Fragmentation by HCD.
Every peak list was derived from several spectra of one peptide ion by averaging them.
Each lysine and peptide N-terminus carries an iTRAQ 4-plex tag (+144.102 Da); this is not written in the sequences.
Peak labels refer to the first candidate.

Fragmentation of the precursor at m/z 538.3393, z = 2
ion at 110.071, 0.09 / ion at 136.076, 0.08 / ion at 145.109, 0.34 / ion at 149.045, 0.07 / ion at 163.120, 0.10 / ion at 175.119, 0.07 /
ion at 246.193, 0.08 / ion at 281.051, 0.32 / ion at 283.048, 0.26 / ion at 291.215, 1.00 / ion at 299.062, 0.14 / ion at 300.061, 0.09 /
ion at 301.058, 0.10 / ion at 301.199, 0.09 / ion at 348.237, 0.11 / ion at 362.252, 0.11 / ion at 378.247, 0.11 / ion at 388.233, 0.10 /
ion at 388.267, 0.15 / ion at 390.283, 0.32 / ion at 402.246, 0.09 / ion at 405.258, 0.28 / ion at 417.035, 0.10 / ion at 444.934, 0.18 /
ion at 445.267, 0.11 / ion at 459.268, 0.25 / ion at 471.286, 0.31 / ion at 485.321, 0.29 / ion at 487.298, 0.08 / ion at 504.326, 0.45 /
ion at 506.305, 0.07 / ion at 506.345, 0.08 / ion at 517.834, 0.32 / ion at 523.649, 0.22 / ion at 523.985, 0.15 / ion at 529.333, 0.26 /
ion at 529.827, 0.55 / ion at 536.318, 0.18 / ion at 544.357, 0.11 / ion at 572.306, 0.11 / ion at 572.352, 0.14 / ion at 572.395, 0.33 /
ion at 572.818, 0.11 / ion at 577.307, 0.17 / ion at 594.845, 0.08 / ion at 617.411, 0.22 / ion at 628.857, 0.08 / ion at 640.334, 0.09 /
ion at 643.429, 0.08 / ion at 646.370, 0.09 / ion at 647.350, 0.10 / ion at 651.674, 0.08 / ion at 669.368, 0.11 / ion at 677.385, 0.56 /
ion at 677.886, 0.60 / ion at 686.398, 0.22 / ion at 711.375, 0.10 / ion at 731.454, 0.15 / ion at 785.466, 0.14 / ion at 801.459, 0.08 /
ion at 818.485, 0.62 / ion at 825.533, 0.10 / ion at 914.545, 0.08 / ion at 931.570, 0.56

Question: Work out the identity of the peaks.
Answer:
* 291.215 = y1 +K
* 390.283 = y2 +V
* 504.326 = y3 +N
* 617.411 = y4 +L
* 731.454 = y5 +N
* 818.485 = y6 +S
* 459.268 = b3 +LSN
* 572.352 = b4 +L
* 686.398 = b5 +N
* 785.466 = b6 +V
* 487.298 = y3-NH3
* 801.459 = y6-NH3
* 669.368 = b5-NH3
* 544.357 = a4
* 529.333 = prec-H2O++
* 529.827 = prec-NH3++
* 145.109 = cleaved tag

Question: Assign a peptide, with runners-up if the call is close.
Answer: LSNLNVK
Probability correct: 99%
Also possible: -

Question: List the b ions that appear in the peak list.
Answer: b3, b4, b5 and b6.

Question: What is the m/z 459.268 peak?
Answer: It is b3 at m/z 459.268: the first 3 residues (LSN), charge 1+.

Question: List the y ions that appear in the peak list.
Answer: y1, y2, y3, y4, y5 and y6.